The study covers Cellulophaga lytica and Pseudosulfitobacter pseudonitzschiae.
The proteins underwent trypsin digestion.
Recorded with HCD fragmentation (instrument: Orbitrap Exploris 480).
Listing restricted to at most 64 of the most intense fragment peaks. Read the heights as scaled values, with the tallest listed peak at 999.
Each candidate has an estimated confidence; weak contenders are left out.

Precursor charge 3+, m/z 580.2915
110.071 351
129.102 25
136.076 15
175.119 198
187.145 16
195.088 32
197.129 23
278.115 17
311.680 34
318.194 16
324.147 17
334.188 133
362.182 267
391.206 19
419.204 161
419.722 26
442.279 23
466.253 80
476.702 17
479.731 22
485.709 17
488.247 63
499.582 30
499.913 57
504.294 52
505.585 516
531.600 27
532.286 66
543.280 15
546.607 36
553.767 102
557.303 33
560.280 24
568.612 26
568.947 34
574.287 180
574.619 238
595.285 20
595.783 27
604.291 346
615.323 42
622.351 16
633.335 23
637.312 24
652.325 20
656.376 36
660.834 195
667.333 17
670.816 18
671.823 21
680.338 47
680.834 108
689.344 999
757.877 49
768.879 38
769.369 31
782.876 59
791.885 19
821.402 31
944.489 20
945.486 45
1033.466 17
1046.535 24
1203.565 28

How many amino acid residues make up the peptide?
It contains 15 residues.

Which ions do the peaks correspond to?
y1 at 175.119, y4 at 466.253, y5 at 622.351, y5++ at 311.680, y7++ at 419.722, y8++ at 488.247, y9++ at 553.767, y10++ at 604.291, y11++ at 660.834, y12++ at 689.344, y13++ at 757.877, y13+++ at 505.585, y14+++ at 543.280, b3 at 362.182, b4 at 419.204, b5 at 532.286, b6 at 633.335, b11++ at 637.312, b14++ at 782.876, y7-NH3 at 821.402, y8-NH3++ at 479.731, y10-H2O++ at 595.285, y10-NH3++ at 595.783, y11-NH3++ at 652.325, y12-H2O++ at 680.338, y12-NH3++ at 680.834, b6-H2O at 615.323, a2 at 197.129, a3 at 334.188, a4 at 391.206, a5 at 504.294, precursor-H2O+++ at 574.287, precursor-NH3+++ at 574.619, HG internal at 195.088, Imm-H at 110.071

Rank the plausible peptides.
1. (pyro)-QLHGLTMHSERPGHR	0.99